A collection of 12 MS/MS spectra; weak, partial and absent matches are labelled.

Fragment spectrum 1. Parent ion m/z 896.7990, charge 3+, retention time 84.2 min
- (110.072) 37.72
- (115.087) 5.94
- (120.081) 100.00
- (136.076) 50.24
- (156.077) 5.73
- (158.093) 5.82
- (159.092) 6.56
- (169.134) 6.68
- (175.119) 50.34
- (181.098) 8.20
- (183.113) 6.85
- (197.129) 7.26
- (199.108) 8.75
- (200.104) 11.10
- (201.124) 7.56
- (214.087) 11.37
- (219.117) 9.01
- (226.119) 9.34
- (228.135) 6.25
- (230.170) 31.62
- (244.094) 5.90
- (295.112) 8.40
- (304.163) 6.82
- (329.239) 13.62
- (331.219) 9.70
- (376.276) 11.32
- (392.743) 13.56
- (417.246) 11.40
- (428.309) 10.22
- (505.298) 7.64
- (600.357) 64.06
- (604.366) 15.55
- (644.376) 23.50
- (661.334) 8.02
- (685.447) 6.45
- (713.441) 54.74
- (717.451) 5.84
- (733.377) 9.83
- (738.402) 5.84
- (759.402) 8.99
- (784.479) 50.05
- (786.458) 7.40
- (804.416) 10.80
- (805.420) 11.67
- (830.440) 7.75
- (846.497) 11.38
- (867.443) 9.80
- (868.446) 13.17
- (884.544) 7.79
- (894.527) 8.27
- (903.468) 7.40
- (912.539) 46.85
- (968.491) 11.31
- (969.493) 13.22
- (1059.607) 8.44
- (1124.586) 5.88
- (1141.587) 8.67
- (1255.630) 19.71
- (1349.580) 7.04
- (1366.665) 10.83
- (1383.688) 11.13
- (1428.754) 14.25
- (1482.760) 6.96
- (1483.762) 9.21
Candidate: [TMT6plex]-VVGDLAQFM[Oxidation]VQND[Dehydrated]LTADQVLER
Estimated confidence: fair
Lower-ranked matches: [TMT6plex]-VVGDLAQFM[Oxidation]VQNDLT[Dehydrated]ADQVLER (speculative)
Same sequence; the site is what is uncertain.
Fragment assignments (top candidate): imm F 120.081, y1-NH3 158.093, y1 175.119, int AQ 200.104, int VQ 228.135, whole tag 230.170, int DQ 244.094, int FM[Oxidation] 295.112, y2 304.163, b1 329.239, y3 417.246, b2 428.309, b4 600.357, y5 644.376, a5 685.447, b5 713.441, y13-NH3(2+) 733.377, y6 759.402, b6 784.479, y7 830.440, a7 884.544, b7-H2O 894.527, b7 912.539, b8 1059.607, y10 1141.587, y11 1255.630, y12-NH3 1366.665, y12 1383.688, y13 1482.760, y13 13C 1483.762

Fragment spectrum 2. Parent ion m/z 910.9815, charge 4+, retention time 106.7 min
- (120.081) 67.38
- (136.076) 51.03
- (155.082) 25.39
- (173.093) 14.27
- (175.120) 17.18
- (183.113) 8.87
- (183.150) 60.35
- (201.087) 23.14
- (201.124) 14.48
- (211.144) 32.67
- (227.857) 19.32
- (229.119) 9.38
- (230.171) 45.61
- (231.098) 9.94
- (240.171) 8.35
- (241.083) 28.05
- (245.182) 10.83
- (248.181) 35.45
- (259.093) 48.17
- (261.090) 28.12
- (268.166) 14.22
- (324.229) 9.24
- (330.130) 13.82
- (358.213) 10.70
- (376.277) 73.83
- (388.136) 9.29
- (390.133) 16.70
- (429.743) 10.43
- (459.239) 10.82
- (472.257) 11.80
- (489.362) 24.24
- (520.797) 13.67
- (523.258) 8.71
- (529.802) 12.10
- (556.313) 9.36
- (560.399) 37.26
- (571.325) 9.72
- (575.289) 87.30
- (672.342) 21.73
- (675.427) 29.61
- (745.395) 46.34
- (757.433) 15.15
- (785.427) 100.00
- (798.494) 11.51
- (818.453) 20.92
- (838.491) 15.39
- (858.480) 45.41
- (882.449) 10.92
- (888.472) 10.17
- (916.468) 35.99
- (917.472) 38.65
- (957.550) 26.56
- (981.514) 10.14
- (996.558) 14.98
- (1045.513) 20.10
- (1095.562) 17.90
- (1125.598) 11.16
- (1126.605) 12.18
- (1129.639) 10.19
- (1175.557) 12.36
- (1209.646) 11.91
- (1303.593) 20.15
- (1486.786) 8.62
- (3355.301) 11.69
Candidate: [TMT6plex]-ETDPIMEEEIFGPILPIFNVESAYDAIK[TMT6plex] via the M+2 peak
Estimated confidence: good
Fragment assignments: imm F 120.081, imm Y 136.076, int GP 155.082, int PI-CO 183.150, int VE-CO 201.124, int PI 211.144, int VE 229.119, whole tag 230.171, int EE-CO 231.098, int EE-H2O 241.083, y2(2+) 245.182, int EE 259.093, int ME 261.090, int GPI 268.166, int PIL 324.229, int PIF 358.213, y1 376.277, int EEE 388.136, int MEE 390.133, int PIFN 472.257, y2 489.362, y3 560.399, int PIFNV 571.325, b3 575.289, b4 672.342, y4 675.427, a5 757.433, b5 785.427, y5 838.491, a6 888.472, b6 916.468, b6 13C 917.472, y7 996.558, b7 1045.513, y8 1125.598, y8 13C 1126.605, b9 1303.593

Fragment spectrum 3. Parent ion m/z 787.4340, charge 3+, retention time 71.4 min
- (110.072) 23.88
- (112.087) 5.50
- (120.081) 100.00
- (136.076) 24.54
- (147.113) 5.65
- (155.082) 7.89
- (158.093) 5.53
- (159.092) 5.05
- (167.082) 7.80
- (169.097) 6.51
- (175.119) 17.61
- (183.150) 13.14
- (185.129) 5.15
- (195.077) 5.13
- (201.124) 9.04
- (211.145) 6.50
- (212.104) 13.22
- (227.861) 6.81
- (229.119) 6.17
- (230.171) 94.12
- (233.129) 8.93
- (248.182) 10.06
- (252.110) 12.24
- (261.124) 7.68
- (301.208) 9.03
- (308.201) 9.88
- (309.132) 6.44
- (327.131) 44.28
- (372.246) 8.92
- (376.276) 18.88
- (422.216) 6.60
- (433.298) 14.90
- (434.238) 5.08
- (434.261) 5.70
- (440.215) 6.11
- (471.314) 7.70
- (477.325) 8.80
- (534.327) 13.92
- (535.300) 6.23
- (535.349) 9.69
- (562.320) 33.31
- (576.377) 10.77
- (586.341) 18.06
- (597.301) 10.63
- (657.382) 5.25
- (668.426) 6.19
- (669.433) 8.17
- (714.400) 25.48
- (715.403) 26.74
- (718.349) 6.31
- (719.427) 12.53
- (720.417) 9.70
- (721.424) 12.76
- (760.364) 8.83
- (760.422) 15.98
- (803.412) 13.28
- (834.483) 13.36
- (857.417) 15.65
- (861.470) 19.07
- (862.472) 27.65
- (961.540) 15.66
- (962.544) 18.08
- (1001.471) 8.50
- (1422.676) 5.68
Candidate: [TMT6plex]-AAVDAGFVPNDLQ[Deamidated]IGQTGK[TMT6plex]
Estimated confidence: fair
Lower-ranked matches: [TMT6plex]-AAVDAGFVPN[Deamidated]DLQIGQTGK[TMT6plex] (speculative)
Same sequence; the site is what is uncertain.
Fragment assignments (top candidate): imm F 120.081, whole tag 230.171, b1 301.208, int PND 327.131, b2 372.246, y1 376.276, y2 433.298, int PNDL 440.215, b3 471.314, b4 586.341, b5 657.382, b6 714.400, y5 719.427, b7 861.470

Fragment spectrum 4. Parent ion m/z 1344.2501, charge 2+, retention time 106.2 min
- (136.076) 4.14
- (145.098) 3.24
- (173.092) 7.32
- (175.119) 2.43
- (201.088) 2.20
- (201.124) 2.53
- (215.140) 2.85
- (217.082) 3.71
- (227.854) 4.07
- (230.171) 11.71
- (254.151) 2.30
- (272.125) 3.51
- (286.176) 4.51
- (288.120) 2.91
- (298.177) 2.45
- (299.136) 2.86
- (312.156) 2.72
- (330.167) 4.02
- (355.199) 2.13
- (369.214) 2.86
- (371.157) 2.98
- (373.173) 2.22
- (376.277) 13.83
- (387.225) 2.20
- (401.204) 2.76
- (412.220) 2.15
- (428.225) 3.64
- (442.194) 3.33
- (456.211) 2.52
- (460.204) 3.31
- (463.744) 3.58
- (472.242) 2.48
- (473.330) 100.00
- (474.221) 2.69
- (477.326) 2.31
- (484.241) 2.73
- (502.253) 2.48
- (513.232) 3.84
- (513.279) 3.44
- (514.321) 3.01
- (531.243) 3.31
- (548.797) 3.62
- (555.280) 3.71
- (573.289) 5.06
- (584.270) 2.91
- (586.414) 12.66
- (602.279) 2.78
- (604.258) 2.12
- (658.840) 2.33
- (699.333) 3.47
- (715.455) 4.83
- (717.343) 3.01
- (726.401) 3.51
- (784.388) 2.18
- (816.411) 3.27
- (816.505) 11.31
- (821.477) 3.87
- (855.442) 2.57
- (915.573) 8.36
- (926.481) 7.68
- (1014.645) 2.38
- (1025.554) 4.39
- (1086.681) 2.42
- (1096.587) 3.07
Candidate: TAITDASGVASLLTTAEAVVTEIPK[TMT6plex]
Estimated confidence: firm
Fragment assignments: a2 145.098, b2 173.092, int AE 201.088, int SL 201.124, int IT 215.140, int TD 217.082, whole tag 230.171, int AEA 272.125, b3 286.176, int TDA 288.120, int ITD-H2O 312.156, int ITD 330.167, b4-H2O 369.214, int TAEA 373.173, y1 376.277, b4 387.225, int AITD 401.204, y2 473.330, b5-H2O 484.241, b5 502.253, b6-H2O 555.280, b6 573.289, y3 586.414, b8-H2O 699.333, y4 715.455, b8 717.343, b9 816.411, y5 816.505, y6 915.573, y7 1014.645

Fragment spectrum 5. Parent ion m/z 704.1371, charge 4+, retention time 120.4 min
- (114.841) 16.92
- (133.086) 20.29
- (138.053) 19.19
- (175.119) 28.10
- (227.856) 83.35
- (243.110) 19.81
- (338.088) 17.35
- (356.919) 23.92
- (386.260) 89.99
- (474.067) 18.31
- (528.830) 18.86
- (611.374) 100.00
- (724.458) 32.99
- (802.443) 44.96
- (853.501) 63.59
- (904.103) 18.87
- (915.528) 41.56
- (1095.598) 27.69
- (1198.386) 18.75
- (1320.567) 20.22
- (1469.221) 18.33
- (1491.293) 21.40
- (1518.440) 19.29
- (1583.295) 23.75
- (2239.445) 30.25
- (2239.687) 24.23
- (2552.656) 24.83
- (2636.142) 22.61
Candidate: [TMT6plex]-GVPQIEVTFDIDANGILNVTALER
Estimated confidence: good
Fragment assignments: y1 175.119, int ANG 243.110, b2 386.260, b4 611.374, b5 724.458, y7 802.443, b6 853.501, y8 915.528

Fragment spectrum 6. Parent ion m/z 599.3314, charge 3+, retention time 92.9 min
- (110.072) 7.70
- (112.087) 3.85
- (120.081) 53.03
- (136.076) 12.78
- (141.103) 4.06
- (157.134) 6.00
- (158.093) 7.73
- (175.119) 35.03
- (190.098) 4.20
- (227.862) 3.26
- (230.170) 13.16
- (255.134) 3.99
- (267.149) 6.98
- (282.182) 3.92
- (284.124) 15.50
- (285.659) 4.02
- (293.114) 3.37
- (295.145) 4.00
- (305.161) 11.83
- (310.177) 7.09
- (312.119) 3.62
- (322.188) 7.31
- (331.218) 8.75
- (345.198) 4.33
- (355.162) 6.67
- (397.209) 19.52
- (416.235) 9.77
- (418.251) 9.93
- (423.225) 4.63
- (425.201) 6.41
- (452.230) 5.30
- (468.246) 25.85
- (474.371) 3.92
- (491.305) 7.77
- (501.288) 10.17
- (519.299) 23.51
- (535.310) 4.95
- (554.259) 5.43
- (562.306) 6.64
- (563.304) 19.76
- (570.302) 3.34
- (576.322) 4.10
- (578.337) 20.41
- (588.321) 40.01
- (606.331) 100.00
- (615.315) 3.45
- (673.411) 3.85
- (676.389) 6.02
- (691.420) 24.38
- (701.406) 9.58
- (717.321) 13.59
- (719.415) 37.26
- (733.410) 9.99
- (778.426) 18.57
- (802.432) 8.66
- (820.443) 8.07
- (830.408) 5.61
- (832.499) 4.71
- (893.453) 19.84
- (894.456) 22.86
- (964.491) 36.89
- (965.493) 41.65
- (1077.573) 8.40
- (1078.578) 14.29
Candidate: [TMT6plex]-TSTSIIADD[Dehydrated]VLFFR
Estimated confidence: good
Fragment assignments: imm R-NH3 112.087, imm F 120.081, y1-NH3 158.093, y1 175.119, whole tag 230.170, int FF-CO 267.149, int FF 295.145, y2-NH3 305.161, int D[Dehydrated]VL 310.177, int DD[Dehydrated]V 312.119, y2 322.188, b1 331.218, b2 418.251, int DD[Dehydrated]VL 425.201, y3-NH3 452.230, a3 491.305, b3-H2O 501.288, b3 519.299, a4 578.337, b4-H2O 588.321, b4 606.331, a5 691.420, b5-H2O 701.406, b5 719.415, y6 778.426, b6 832.499, y7 893.453, y8 964.491, y8 13C 965.493, y9 1077.573

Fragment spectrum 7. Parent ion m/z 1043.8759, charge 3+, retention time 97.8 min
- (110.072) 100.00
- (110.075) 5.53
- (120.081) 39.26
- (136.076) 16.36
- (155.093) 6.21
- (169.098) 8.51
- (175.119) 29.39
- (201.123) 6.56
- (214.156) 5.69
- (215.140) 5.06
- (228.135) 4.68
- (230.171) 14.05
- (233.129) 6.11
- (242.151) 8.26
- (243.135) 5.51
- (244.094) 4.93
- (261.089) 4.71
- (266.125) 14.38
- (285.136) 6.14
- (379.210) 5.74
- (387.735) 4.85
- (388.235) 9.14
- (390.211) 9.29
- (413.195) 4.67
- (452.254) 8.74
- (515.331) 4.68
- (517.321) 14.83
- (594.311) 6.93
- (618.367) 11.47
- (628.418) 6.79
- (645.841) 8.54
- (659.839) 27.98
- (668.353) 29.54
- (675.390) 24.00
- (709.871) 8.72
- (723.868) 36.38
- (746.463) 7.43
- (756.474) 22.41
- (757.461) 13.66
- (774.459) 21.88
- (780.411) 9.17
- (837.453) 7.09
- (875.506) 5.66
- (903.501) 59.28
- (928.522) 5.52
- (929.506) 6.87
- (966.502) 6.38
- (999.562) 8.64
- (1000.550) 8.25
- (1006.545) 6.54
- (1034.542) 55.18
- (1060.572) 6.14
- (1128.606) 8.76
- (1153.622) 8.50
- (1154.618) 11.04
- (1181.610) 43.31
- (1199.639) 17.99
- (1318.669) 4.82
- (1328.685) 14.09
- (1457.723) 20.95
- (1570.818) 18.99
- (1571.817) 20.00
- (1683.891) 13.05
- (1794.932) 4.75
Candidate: [TMT6plex]-STVTGVEMFHQILEEAQ[Deamidated]AGDQLGALVR
Estimated confidence: tentative
Lower-ranked matches: [TMT6plex]-STVTGVEMFHQILEEAQAGDQ[Deamidated]LGALVR (tentative)
Same sequence; the site is what is uncertain.
Fragment assignments (top candidate): imm H 110.072, imm F 120.081, y1 175.119, int TV 201.123, int QI-CO 214.156, int LE-CO 215.140, whole tag 230.171, int QI 242.151, int LE 243.135, int DQ 244.094, int HQ 266.125, int FH 285.136, int HQI 379.210, int FHQ 413.195, y5 515.331, b3 517.321, b4 618.367, y6 628.418, b10(2+) 659.839, b5 675.390, b11(2+) 723.868, a6 746.463, y7 756.474, b6 774.459, b12(2+) 780.411, a7 875.506, b7 903.501, y9 928.522, y18-NH3(2+) 966.502, y10 999.562, a8 1006.545, b8 1034.542, y11 1128.606, a9 1153.622, a9 13C 1154.618, b9 1181.610, y12 1199.639, b10 1318.669, y13 1328.685, y14 1457.723, y15 1570.818, y15 13C 1571.817, y16 1683.891, y17-NH3 1794.932

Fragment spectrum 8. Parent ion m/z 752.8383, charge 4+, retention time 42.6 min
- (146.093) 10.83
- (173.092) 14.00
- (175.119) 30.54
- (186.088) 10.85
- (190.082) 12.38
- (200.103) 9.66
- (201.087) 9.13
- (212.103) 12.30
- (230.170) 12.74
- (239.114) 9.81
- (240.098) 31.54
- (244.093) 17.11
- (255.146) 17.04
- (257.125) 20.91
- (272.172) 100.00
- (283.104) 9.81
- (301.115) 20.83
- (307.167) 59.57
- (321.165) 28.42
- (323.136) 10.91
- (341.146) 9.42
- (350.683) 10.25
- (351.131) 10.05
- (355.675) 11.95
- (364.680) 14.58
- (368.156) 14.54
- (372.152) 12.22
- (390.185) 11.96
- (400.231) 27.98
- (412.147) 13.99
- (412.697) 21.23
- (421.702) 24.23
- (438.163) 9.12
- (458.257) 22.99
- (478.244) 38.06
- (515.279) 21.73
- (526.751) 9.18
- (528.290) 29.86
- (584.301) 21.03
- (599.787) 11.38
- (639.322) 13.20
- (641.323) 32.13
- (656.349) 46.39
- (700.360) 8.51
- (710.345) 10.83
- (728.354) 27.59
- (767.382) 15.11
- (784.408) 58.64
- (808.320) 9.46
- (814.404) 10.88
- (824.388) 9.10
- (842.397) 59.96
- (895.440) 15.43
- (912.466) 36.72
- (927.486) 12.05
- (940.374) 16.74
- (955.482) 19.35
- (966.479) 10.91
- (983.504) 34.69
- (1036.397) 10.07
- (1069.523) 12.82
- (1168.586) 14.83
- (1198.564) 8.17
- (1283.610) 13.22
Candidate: [TMT6plex]-GGGGGS[Phospho]GSNLNEQTAEDGQAQQQQQPR
Estimated confidence: firm
Fragment assignments: int TA 173.092, y1 175.119, int GQ 186.088, int QA 200.103, int AE 201.087, whole tag 230.170, int NE 244.093, y2-NH3 255.146, int QQ 257.125, y2 272.172, int DGQ 301.115, int NEQ 372.152, y3 400.231, b4 458.257, b5 515.279, y4 528.290, b6-H3PO4 584.301, y5-NH3 639.322, b7-H3PO4 641.323, y5 656.349, y6-NH3 767.382, y6 784.408, b8-H2O 808.320, b9-H3PO4 842.397, y7-NH3 895.440, y7 912.466, b9 940.374, b10-H3PO4 955.482, y8-NH3 966.479, y8 983.504, b11-H3PO4 1069.523, y10 1168.586, b12-H3PO4 1198.564, y11 1283.610

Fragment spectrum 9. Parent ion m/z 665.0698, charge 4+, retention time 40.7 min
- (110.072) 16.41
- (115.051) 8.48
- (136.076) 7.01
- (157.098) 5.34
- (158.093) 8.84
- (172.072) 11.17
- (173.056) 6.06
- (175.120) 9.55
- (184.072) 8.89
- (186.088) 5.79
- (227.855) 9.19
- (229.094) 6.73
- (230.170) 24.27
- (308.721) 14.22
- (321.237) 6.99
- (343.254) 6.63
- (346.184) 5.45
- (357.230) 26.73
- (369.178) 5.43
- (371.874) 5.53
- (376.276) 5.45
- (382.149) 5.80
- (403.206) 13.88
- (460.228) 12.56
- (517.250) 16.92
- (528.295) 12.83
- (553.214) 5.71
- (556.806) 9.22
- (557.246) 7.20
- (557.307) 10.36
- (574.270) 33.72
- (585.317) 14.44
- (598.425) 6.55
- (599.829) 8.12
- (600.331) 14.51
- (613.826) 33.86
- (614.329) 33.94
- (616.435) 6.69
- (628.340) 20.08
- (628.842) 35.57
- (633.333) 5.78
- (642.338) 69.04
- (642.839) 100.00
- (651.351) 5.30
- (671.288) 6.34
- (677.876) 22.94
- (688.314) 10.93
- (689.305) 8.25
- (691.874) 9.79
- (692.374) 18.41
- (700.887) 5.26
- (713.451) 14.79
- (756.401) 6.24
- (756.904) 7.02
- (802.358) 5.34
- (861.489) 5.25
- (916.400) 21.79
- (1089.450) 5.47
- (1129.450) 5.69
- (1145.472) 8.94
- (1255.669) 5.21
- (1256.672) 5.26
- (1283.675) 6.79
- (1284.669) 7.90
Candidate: [TMT6plex]-IVRDGGGGGGGGGGVQGGN[Deamidated]GGNNGGGGGGGR via the M+2 peak
Estimated confidence: good
Fragment assignments: int GG 115.051, int GV 157.098, y1-NH3 158.093, int GN 172.072, int DG 173.056, y1 175.120, int QG 186.088, int NN 229.094, whole tag 230.170, b1 343.254, y4 346.184, b4(2+) 357.230, y5 403.206, y6 460.228, y7 517.250, b10(2+) 528.295, b11(2+) 556.806, y8-NH3 557.246, b11(2+) 13C 557.307, y8 574.270, b12(2+) 585.317, b3 598.425, b13(2+) 613.826, b13(2+) 13C 614.329, b14-H2O(2+) 633.333, b14(2+) 642.338, b14(2+) 13C 642.839, y9-NH3 671.288, y9 688.314, b15(2+) 691.874, b15(2+) 13C 692.374, b4 713.451, y10 802.358, y12 916.400, y15 1145.472, a14 1255.669, a14 13C 1256.672, b14 1283.675, b14 13C 1284.669

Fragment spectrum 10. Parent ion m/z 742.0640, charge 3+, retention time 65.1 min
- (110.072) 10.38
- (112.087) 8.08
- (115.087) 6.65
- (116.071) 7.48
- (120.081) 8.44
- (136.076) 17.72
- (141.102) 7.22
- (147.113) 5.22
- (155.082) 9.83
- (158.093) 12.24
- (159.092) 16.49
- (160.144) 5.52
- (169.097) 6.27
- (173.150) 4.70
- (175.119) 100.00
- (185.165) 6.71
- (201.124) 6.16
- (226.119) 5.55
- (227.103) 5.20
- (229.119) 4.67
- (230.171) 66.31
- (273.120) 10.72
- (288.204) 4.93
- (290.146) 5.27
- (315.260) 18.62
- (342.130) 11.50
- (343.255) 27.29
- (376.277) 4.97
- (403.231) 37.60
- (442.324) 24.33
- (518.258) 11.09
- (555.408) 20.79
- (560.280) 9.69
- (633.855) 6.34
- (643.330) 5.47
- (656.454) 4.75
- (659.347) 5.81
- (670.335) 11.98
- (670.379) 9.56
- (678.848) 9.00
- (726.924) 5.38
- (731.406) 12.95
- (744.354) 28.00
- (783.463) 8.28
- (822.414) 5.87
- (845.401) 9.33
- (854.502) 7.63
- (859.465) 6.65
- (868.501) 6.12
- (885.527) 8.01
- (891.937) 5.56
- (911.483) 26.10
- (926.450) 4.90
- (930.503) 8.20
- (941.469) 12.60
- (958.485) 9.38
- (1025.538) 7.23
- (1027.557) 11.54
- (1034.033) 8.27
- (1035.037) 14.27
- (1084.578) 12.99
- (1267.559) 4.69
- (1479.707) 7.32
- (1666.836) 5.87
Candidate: [TMT6plex]-IVITNDQN[Ammonia-loss]RLTPEDIDR
Estimated confidence: tentative
Lower-ranked matches: [TMT6plex]-IVITNDQ[Ammonia-loss]NRLTPEDIDR (speculative); [TMT6plex]-IVITN[Ammonia-loss]DQNRLTPEDIDR (speculative)
Same sequence; the site is what is uncertain.
Fragment assignments (top candidate): imm R-NH3 112.087, y1-NH3 158.093, y1 175.119, int DI-CO 201.124, int PE 227.103, int DI 229.119, whole tag 230.171, y2-NH3 273.120, y2 290.146, a1 315.260, int PED 342.130, b1 343.255, y3 403.231, b2 442.324, y4 518.258, b3 555.408, b9(2+) 633.855, b4 656.454, y11(2+) 670.335, y6 744.354, y7 845.401, b6-NH3 868.501, b6 885.527, y15(2+) 891.937, b14(2+) 911.483, y16(2+) 941.469, y8 958.485, b16(2+) 1025.538

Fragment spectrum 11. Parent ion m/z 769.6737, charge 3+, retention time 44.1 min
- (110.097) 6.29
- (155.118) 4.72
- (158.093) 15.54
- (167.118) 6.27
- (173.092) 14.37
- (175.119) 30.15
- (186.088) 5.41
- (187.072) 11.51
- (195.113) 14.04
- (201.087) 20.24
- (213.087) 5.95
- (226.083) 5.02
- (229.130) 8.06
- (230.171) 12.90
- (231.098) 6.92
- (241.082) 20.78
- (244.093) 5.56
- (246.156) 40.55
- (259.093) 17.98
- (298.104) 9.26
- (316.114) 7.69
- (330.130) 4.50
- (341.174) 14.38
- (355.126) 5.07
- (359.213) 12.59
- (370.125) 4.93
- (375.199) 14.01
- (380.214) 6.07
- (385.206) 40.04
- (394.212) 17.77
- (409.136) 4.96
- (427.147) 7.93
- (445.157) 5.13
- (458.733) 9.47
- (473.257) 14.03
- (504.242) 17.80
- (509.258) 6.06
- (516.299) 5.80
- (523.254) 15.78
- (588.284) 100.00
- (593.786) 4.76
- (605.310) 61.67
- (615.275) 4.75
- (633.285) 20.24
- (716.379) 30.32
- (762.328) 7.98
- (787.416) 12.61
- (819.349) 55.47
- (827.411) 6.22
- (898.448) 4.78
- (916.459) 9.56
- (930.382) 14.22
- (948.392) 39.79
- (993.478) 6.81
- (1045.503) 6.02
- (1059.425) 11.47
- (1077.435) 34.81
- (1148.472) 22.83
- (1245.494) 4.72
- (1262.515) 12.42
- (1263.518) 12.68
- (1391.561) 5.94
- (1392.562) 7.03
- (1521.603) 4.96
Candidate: ENDK[TMT6plex]AEENAEEGEEEEAR
Estimated confidence: firm
Fragment assignments: y1-NH3 158.093, int AE-CO 173.092, y1 175.119, int NA 186.088, int EG 187.072, int AE 201.087, b2-H2O 226.083, y2-NH3 229.130, whole tag 230.171, int EE-CO 231.098, int EE-H2O 241.082, b2 244.093, y2 246.156, int EE 259.093, int EEG-H2O 298.104, int EEG 316.114, int AEE 330.130, y3 375.199, b5-H2O(2+) 385.206, b5(2+) 394.212, int EEGE 445.157, b6(2+) 458.733, y4 504.242, b7(2+) 523.254, y5-H2O 615.275, y5 633.285, b4 716.379, y6 762.328, b5 787.416, y7 819.349, b6-H2O 898.448, b6 916.459, y8-H2O 930.382, y8 948.392, b7 1045.503, y9-H2O 1059.425, y9 1077.435, y10 1148.472, y11-NH3 1245.494, y11 1262.515, y11 13C 1263.518, y12 1391.561, y12 13C 1392.562

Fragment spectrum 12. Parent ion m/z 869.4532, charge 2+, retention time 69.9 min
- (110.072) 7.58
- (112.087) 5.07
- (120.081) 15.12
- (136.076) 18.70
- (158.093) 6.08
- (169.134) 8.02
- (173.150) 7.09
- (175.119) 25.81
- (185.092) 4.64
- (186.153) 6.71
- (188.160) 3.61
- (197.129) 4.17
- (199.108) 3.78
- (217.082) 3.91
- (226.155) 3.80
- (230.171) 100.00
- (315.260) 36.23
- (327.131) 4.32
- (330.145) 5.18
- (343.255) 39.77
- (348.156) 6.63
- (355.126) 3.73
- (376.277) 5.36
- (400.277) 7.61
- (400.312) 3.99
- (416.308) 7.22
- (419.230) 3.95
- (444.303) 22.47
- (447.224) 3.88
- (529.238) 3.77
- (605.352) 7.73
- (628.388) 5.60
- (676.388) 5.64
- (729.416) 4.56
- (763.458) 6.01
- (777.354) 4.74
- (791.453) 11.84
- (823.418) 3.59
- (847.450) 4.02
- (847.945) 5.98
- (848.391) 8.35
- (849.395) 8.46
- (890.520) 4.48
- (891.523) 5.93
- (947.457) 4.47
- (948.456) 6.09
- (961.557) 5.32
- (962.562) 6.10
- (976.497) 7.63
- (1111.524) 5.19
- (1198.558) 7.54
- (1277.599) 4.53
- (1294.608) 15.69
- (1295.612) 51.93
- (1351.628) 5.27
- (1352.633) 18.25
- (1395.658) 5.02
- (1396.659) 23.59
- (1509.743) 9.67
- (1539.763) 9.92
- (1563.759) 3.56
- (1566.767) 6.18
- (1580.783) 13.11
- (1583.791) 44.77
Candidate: [TMT6plex]-ITPSYVAFTAD[Dehydrated]GER
Estimated confidence: fair
Lower-ranked matches: [TMT6plex]-ITPSYVAFTADGE[Dehydrated]R (speculative)
Same sequence; the site is what is uncertain.
Fragment assignments (top candidate): imm R-NH3 112.087, imm F 120.081, imm Y 136.076, y1-NH3 158.093, y1 175.119, whole tag 230.171, a1 315.260, int TAD[Dehydrated]G 327.131, int PSY-H2O 330.145, b1 343.255, int PSY 348.156, int AD[Dehydrated]GE 355.126, a2 416.308, int VAFT 419.230, b2 444.303, int PSYV 447.224, y5 529.238, b4 628.388, a5 763.458, y7 777.354, b5 791.453, y8 848.391, y8 13C 849.395, b6 890.520, y9 947.457, b7 961.557, b7 13C 962.562, y12 1294.608, y13 1395.658

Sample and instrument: The sample originates from Drosophila melanogaster. The sample: extract: iPOND streptavidin pull-down of EdU-labelled nascent chromatin; multiplexed conditions: EdU pulse and thymidine chase replicates. Protease for the digest: trypsin. MS2 fragmentation method: HCD.